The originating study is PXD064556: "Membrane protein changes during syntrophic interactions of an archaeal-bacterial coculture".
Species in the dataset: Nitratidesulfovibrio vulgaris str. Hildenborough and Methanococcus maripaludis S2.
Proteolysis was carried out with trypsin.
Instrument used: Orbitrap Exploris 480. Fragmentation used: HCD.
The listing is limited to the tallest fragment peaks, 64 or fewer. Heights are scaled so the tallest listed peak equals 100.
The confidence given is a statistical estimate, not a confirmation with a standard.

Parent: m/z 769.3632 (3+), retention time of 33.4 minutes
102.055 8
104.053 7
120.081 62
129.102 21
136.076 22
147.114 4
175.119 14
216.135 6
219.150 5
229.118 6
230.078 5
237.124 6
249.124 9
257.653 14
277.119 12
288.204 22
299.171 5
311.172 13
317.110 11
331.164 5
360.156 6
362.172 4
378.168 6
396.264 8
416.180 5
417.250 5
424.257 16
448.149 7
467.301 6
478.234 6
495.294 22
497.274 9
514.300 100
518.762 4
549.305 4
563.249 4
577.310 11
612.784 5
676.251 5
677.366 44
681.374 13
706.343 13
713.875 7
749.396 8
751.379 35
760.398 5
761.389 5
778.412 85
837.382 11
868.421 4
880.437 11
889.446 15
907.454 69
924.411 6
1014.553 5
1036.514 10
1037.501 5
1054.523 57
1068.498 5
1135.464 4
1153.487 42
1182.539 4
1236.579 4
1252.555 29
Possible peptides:
* SKDFVEMSGGDVFETYPEIR, probability 99%
Mods: none
Formula: C102H152N24O35S
Monoisotopic mass: 2305.0573 Da
Bonds covered: 15 of 19
Source protein: Conserved hypothetical Archael protein (MMP0403, Q6M068)
Position in protein: 39-58
Taxon: Methanococcus maripaludis
Observed mass: 2305.068 Da
Fragment matches:
175.119 → y1 +R
288.204 → y2 +I
417.250 → y3 +E
514.300 → y4 +P
257.653 → y4²⁺
677.366 → y5 +Y
778.412 → y6 +T
907.454 → y7 +E
1054.523 → y8 +F
216.135 → b2 +SK
331.164 → b3 +D
478.234 → b4 +F
706.343 → b6 +VE
837.382 → b7 +M
924.411 → b8 +S
1153.487 → b11 +GGD
1252.555 → b12 +V
497.274 → y4-NH3
760.398 → y6-H2O
761.389 → y6-NH3
889.446 → y7-H2O
1036.514 → y8-H2O
1037.501 → y8-NH3
518.762 → y8-H2O²⁺
1135.464 → b11-H2O
230.078 → GGD internal
249.124 → FE-CO internal
277.119 → FE internal
317.110 → SGGD internal
360.156 → FET-H2O internal
362.172 → DFV internal
378.168 → FET internal
102.055 → Imm-E
104.053 → Imm-M
120.081 → Imm-F
136.076 → Imm-Y
Probable co-eluting peptide: LDENGMMFDALQR, charge 2, m/z 770.36; its peaks: b2 229.118, y6 749.396, y7 880.437, y9 1068.498, y10 1182.539